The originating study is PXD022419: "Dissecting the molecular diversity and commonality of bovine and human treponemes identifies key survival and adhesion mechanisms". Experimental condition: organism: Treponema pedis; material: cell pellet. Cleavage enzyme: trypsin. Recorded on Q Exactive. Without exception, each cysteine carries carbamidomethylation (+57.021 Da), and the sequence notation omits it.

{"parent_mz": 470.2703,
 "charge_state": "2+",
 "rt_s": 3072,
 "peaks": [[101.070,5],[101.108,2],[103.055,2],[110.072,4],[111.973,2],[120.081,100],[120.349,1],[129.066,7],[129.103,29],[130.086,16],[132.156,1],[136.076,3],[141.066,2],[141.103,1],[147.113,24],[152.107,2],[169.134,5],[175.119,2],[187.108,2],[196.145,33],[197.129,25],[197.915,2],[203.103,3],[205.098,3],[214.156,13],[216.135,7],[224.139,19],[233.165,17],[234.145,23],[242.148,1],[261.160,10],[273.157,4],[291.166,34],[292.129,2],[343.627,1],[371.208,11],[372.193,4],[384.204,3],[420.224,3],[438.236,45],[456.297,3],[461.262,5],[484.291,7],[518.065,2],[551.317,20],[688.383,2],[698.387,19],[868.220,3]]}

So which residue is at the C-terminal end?
Residue: lysine (K).

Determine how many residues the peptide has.
Length: 8 residues.

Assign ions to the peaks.
y1+	147.113
y2+	234.145
y3+	291.166
y4+	438.236
y5+	551.317
y6+	698.387
b2+	242.148
y1-H2O+	129.103
y1-NH3+	130.086
y2-H2O+	216.135
y3-H2O+	273.157
y4-H2O+	420.224
b2-H2O+	224.139
b3-H2O+	371.208
b3-NH3+	372.193
b4-H2O+	484.291
b6-H2O+	688.383
a1+	101.070
a2+	214.156
prec-H2O++	461.262
int FG	205.098
int LF-CO	233.165
int LF	261.160
int FGS	292.129
Imm-K	101.108
Imm-F	120.081

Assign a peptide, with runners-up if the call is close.
1. QLFLFGSK 99%

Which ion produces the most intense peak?
The signal at m/z 120.081 corresponds to Imm-F, namely the immonium ion of phenylalanine.